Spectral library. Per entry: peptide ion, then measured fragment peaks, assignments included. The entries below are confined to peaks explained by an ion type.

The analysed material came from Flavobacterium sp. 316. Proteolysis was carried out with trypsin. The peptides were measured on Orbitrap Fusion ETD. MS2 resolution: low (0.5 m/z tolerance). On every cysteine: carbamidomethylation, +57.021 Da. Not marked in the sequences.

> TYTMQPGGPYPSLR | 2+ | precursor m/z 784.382
136.15: 9.20 imm. Y
157.07: 10.21 y1-H2O+
175.13: 9.03 y1+
237.15: 45.97 a2+
265.12: 29.00 b2+
348.24: 24.23 b3-H2O+
366.18: 24.84 b3+
367.15: 5.62 b3+ 13C
455.26: 6.51 y4-NH3+
472.32: 24.07 y4+
473.30: 8.98 y4+ 13C
479.24: 6.52 b4-H2O+
527.50: 7.20 y10-H2O++
732.44: 5.40 y6+
846.53: 10.66 y8+
847.51: 6.92 y8+ 13C
926.51: 5.35 y9-NH3+
943.51: 100.00 y9+
1054.55: 6.77 y10-NH3+
1071.56: 10.43 y10+
Confidence: very high, 99%